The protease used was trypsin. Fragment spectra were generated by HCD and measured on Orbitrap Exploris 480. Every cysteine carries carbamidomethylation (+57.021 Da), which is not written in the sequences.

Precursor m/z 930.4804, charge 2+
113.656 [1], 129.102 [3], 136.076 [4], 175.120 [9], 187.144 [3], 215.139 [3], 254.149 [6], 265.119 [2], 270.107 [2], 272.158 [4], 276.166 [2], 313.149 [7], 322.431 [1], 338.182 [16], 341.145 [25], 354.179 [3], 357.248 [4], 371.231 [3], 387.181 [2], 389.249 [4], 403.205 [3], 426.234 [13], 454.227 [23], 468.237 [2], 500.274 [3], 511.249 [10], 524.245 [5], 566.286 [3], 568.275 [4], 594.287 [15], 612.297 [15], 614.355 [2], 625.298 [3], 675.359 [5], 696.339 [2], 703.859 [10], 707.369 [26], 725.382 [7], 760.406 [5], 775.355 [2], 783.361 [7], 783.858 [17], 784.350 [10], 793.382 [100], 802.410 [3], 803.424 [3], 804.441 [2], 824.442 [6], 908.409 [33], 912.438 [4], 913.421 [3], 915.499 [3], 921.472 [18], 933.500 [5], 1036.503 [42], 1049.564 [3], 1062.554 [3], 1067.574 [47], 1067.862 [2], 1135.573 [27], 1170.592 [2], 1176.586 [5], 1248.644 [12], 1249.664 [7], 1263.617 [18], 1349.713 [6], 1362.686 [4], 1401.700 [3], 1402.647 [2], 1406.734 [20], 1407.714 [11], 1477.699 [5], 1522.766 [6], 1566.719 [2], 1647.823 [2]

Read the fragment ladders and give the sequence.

Precursor record: m/z 930.4804 | charge 2+ | neutral mass 1858.946 Da.

The y series goes from the C-terminus, and its starting value is water plus a proton (19.018):
y1 175.120: +156.102 = R
y2 338.182: +163.062 = Y
y(n) 524.245: +186.063 = perhaps W, or A + D, or E + G (order unknown)
y(n) 625.298: +101.053 = T
y(n) 696.339: +71.041 = A
y(n) 793.382: +97.043 = P
y(n) 908.409: +115.027 = D
y(n) 1036.503: +128.094 = K
y(n) 1135.573: +99.070 = V
y(n) 1248.644: +113.071 = L/I
End of the y ladder to MH+: 611.31 = an unassigned stretch

In the b series, reading runs from the N-terminus and begins at a proton (1.007):
b(n) 270.107: +269.100 = an unassigned stretch
b(n) 341.145: +71.038 = A
b(n) 454.227: +113.082 = L/I
b(n) 511.249: +57.022 = G
b(n) 612.297: +101.048 = T
b(n) 725.382: +113.085 = L/I
b(n) 824.442: +99.060 = V
b(n) 1067.574: +243.132 = perhaps D + K, or R + S (order unknown)
b(n) 1522.766: +455.192 = an unassigned stretch
(MH+ - H2O) less the final b ion: 319.18 = perhaps R + Y (order unknown)

What the steps support is [gap 269.100]ALGTLVKDPAT[gap 186.063]YR; they leave the rest open. Each L may be isoleucine.

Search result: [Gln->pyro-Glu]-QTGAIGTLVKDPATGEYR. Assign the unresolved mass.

Gap 269.100 -> [Gln->pyro-Glu]-QTG (269.101)
Gap 186.063 -> GE (186.064)
Its calculated mass is 1858.942 Da, and the precursor gives 1858.946.

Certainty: near certain
Marked peaks: 175.120 y1, 338.182 y2, 524.245 y4, 625.298 y5, 696.339 y6, 793.382 y7, 908.409 y8, 1036.503 y9, 1135.573 y10, 1248.644 y11, 1349.713 y12, 675.359 y12++, 1406.734 y13, 703.859 y13++, 760.406 y14++, 270.107 b3, 341.145 b4, 454.227 b5, 511.249 b6, 612.297 b7, 725.382 b8, 824.442 b9, 1067.574 b11, 1522.766 b16, 594.287 b7-H2O, 707.369 b8-H2O, 1049.564 b11-H2O, 313.149 a4, 426.234 a5, 921.472 parent-H2O++, 371.231 GTLV internal, 136.076 imm(Y)
Looks chimeric with: LTGLDVSNEESNTILTR [z=2] - 215.139 b2, 272.158 b3, 276.166 y2, 389.249 y3, 500.274 b5, 933.500 y8, 1176.586 y10, 1263.617 y11, 1362.686 y12, 1647.823 y15